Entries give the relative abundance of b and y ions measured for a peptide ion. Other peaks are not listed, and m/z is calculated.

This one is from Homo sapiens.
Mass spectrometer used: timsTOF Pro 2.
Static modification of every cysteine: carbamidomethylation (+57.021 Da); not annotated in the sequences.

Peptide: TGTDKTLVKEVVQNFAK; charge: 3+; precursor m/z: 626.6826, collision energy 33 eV
> 260.124/27 (b3)
> 353.698/38 (y6 2+)
> 375.151/27 (b4)
> 408.727/58 (b8 2+)
> 467.753/57 (y8 2+)
> 472.774/43 (b9 2+)
> 479.261/39 (y4)
> 503.246/43 (b5)
> 531.801/100 (y9 2+)
> 537.295/39 (b10 2+)
> 581.335/69 (y10 2+)
> 586.830/88 (b11 2+)
> 604.294/34 (b6)
> 607.320/25 (y5)
> 636.364/35 (b12 2+)
> 637.877/31 (y11 2+)
> 688.401/28 (y12 2+)
> 700.393/31 (b13 2+)
> 706.388/100 (y6)
> 717.378/55 (b7)
> 752.448/37 (y13 2+)
> 757.415/39 (b14 2+)
> 805.457/65 (y7)
> 809.962/30 (y14 2+)
> 816.446/28 (b8)
> 830.949/27 (b15 2+)
> 860.486/29 (y15 2+)
> 866.467/32 (b16 2+)
> 888.996/49 (y16 2+)
> 934.499/57 (y8)
> 944.541/45 (b9)
> 1062.594/15 (y9)
> 1073.584/9 (b10)
> 1161.663/12 (y10)
> 1172.652/10 (b11)
> 1271.721/29 (b12)
> 1399.779/22 (b13)

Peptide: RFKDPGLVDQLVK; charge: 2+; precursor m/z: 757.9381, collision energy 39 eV
> 359.265/48 (y3)
> 487.324/76 (y4)
> 547.299/100 (b4)
> 644.352/44 (b5)
> 814.457/38 (b7)
> 968.578/29 (y9)
> 1028.552/55 (b9)
> 1269.695/41 (b11)

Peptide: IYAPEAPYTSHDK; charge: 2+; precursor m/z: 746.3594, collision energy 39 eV
> 277.155/98 (b2)
> 348.192/100 (b3)
> 574.287/59 (b5)
> 587.278/83 (y5)
> 645.324/80 (b6)
> 750.342/30 (y6)
> 847.394/95 (y7)
> 905.440/10 (b8)
> 918.432/61 (y8)
> 1047.474/39 (y9)
> 1144.527/93 (y10)
> 1215.564/10 (y11)
> 1378.627/56 (y12)

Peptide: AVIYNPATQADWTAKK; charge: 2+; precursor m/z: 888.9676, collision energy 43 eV
> 284.197/100 (b3)
> 748.399/56 (y6)
> 830.441/56 (b8)
> 947.495/22 (y8)
> 1119.579/9 (y10)
> 1144.563/27 (b11)
> 1216.632/22 (y11)
> 1493.738/44 (y13)

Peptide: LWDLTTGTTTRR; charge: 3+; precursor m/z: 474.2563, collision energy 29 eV
> 300.171/43 (b2)
> 346.196/28 (y6 2+)
> 396.720/30 (y7 2+)
> 415.198/30 (b3)
> 447.244/38 (y8 2+)
> 503.786/38 (y9 2+)
> 533.315/25 (y4)
> 561.299/100 (y10 2+)
> 634.363/33 (y5)
> 654.339/72 (y11 2+)
> 691.385/29 (y6)
> 792.432/25 (y7)
> 893.480/20 (y8)
> 1121.591/14 (y10)

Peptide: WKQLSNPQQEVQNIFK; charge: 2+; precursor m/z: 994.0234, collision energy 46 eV
> 443.240/72 (b3)
> 521.308/100 (y4)
> 757.399/87 (b6)
> 854.452/94 (b7)
> 982.510/96 (b8)
> 1230.648/58 (y10)

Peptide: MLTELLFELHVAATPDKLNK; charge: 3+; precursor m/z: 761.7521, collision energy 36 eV
> 245.132/20 (b2)
> 261.156/32 (y2)
> 346.180/22 (b3)
> 374.240/20 (y3)
> 475.222/39 (b4)
> 502.335/20 (y4)
> 588.306/18 (b5)
> 597.336/19 (y11 2+)
> 653.878/31 (y12 2+)
> 699.378/25 (b12 2+)
> 701.390/36 (b6)
> 714.414/21 (y6)
> 718.399/38 (y13 2+)
> 791.933/100 (y14 2+)
> 815.462/21 (y7)
> 848.459/8 (b7)
> 848.475/29 (y15 2+)
> 886.499/14 (y8)
> 905.017/20 (y16 2+)
> 957.536/24 (y9)
> 969.538/12 (y17 2+)
> 1020.062/60 (y18 2+)
> 1056.605/18 (y10)
> 1069.072/28 (b19 2+)
> 1076.604/31 (y19 2+)
> 1090.585/20 (b9)
> 1193.664/17 (y11)
> 1227.644/19 (b10)
> 1435.790/10 (y13)

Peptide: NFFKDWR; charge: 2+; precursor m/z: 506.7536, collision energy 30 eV
> 262.119/100 (b2)
> 361.198/60 (y2)
> 409.187/60 (b3)
> 476.225/50 (y3)
> 537.282/46 (b4)
> 604.320/30 (y4)
> 652.309/76 (b5)
> 751.389/24 (y5)
> 898.457/6 (y6)

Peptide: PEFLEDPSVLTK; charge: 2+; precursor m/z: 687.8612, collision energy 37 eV
> 227.103/43 (b2)
> 248.160/21 (y2)
> 361.245/45 (y3)
> 374.171/43 (b3)
> 460.313/24 (y4)
> 487.255/21 (b4)
> 547.345/39 (y5)
> 616.298/53 (b5)
> 644.398/100 (y6)
> 731.325/52 (b6)
> 759.425/27 (y7)
> 828.377/29 (b7)
> 888.467/39 (y8)
> 915.409/53 (b8)
> 1001.551/54 (y9)
> 1014.478/35 (b9)
> 1127.562/37 (b10)
> 1148.620/67 (y10)
> 1277.662/47 (y11)

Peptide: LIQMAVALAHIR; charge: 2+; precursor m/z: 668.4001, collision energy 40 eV
> 288.203/19 (y2)
> 355.234/13 (b3)
> 425.262/37 (y3)
> 486.274/16 (b4)
> 496.299/21 (y4)
> 557.312/16 (b5)
> 609.383/31 (y5)
> 656.380/18 (b6)
> 680.420/100 (y6)
> 727.417/13 (b7)
> 779.489/70 (y7)
> 850.526/53 (y8)
> 911.538/16 (b9)
> 981.566/75 (y9)
> 1048.597/3 (b10)
> 1109.625/23 (y10)
> 1222.709/16 (y11)

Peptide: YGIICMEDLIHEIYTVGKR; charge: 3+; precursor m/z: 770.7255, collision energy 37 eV
> 221.092/65 (b2)
> 334.176/68 (b3)
> 447.260/26 (b4)
> 551.804/69 (y9 2+)
> 786.923/78 (y13 2+)
> 836.499/26 (y7)
> 852.443/100 (y14 2+)
> 875.913/75 (b14 2+)
> 932.458/77 (y15 2+)
> 989.000/79 (y16 2+)
> 1074.053/55 (y18 2+)
> 1102.600/66 (y9)
> 1215.684/27 (y10)

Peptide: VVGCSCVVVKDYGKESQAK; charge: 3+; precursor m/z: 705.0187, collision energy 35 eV
> 374.203/26 (y7 2+)
> 416.196/34 (b4)
> 433.241/29 (y4)
> 513.249/22 (y9 2+)
> 562.283/32 (y5)
> 577.296/23 (y10 2+)
> 602.297/44 (b11 2+)
> 626.830/42 (y11 2+)
> 663.259/17 (b6)
> 676.364/29 (y12 2+)
> 690.378/9 (y6)
> 725.899/28 (y13 2+)
> 747.400/9 (y7)
> 762.327/41 (b7)
> 776.387/41 (b14 2+)
> 805.914/31 (y14 2+)
> 849.430/22 (y15 2+)
> 861.396/22 (b8)
> 910.463/19 (y8)
> 929.445/29 (y16 2+)
> 948.453/26 (b17 2+)
> 957.956/100 (y17 2+)
> 960.464/22 (b9)
> 1007.490/25 (y18 2+)
> 1025.490/21 (y9)
> 1153.585/18 (y10)
> 1203.586/26 (b11)
> 1351.722/20 (y12)

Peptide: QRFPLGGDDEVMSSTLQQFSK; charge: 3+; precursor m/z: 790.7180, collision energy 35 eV
> 234.145/88 (y2)
> 285.167/48 (b2)
> 381.213/65 (y3)
> 432.235/39 (b3)
> 509.272/67 (y4)
> 513.267/49 (y9 2+)
> 558.259/57 (b10 2+)
> 578.787/68 (y10 2+)
> 607.794/78 (b11 2+)
> 637.330/51 (y5)
> 642.372/70 (b5)
> 673.314/85 (b12 2+)
> 699.394/33 (b6)
> 716.830/68 (b13 2+)
> 750.414/51 (y6)
> 756.415/41 (b7)
> 760.346/62 (b14 2+)
> 807.869/66 (y14 2+)
> 851.462/60 (y7)
> 864.891/63 (y16 2+)
> 871.442/66 (b8)
> 931.441/50 (b17 2+)
> 938.494/42 (y8)
> 986.469/47 (b9)
> 1025.526/100 (y9)
> 1069.005/49 (b19 2+)
> 1115.512/8 (b10)
> 1121.544/41 (y20 2+)
> 1156.567/36 (y10)
> 1214.580/20 (b11)
> 1255.635/41 (y11)
> 1345.620/8 (b12)